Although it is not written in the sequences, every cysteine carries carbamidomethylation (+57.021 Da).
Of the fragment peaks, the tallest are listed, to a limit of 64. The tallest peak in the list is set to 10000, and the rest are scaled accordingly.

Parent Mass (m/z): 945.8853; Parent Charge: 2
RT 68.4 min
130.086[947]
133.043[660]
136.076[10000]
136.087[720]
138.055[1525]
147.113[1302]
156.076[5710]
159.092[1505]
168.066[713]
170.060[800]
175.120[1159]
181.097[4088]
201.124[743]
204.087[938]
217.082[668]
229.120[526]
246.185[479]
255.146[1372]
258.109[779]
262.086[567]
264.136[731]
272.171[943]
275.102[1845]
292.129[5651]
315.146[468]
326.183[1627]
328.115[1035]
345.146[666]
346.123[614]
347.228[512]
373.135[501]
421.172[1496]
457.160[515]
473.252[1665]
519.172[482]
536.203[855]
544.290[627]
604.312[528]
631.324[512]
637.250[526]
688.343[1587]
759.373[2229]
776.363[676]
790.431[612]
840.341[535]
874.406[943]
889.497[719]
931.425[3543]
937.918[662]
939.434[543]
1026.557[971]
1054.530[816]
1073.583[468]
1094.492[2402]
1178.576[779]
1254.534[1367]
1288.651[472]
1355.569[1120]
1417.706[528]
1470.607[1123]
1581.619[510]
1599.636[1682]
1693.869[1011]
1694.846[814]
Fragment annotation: imm. C(cam) (133.043), imm. Y (136.076), y1 (156.076), DT internal (217.082), y2 (255.146), QE internal (258.109), TC internal (262.086), a2 (264.136), b2-NH3 (275.102), b2 (292.129), y3 (326.183), EDT-H2O internal (328.115), EDT internal (346.123), QED internal (373.135), b3 (421.172), y4 (473.252), b4-NH3 (519.172), b4 (536.203), y5 (544.290), y6 (631.324), b5 (637.250), y7 (688.343), y8 (759.373), y9 (874.406), y10 (931.425), y11 (1094.492), y12 (1254.534), y13 (1355.569), y14 (1470.607), y15-H2O (1581.619), y15 (1599.636)
Best candidate: YQEDTCYGDAGSAFAVH (prob. 0.99)
Modified residues: only the fixed ones | Theoretical neutral mass: 1889.7526 Da | Precursor mass error: +1.8 ppm | Explained intensity: 65% | Backbone bonds with an ion: 15 of 16 | Termini: one end was not made by the enzyme | Residues whose order the peaks leave open: Y1-Q2

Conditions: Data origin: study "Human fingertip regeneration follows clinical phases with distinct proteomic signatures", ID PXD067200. Species: Homo sapiens. The sample: material: wound fluid; clinical group: fingertip amputation wound; treatment: silicone finger cap. Protease used: trypsin. The instrument was Q Exactive HF.